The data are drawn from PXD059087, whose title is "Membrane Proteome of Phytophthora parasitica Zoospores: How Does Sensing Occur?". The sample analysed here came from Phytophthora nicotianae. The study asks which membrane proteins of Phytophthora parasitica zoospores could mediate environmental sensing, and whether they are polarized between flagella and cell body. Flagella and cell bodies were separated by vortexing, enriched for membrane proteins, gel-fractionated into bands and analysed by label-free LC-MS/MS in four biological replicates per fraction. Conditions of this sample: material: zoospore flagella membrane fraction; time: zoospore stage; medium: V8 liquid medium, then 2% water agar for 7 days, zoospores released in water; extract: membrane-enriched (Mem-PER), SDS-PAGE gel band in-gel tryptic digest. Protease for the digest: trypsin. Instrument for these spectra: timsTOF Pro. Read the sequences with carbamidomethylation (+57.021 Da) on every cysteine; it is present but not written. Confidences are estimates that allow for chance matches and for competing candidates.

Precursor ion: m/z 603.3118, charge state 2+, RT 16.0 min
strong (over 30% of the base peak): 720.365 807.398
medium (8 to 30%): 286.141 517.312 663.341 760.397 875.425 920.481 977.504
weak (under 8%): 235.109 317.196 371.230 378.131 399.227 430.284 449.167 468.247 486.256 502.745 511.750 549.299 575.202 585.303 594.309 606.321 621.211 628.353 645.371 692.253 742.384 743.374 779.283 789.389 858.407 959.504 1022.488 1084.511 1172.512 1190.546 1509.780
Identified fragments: y5 = 549.299, y6 +G = 606.321, y7 +G = 663.341, y8 +G = 720.365, y9 +S = 807.398, y10 +I = 920.481, y11 +G = 977.504, b3 +DLG = 286.141, b4 +I = 399.227, b5 +S = 486.256, y9-H2O = 789.389, b5-H2O = 468.247, a4 = 371.230, parent-H2O++ = 594.309
Ranked matches:
* DLGISGGGSTVSR - very high
Mods: none | Molecular formula: C48H84N16O20 | Precursor mass error: +3.5 ppm | Matched intensity: 67% | Cleavages seen: 7 of 12 | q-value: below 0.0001 | Observed mass: 1204.609 Da | Order not fixed by the main ion series: D1-L2, S9-R13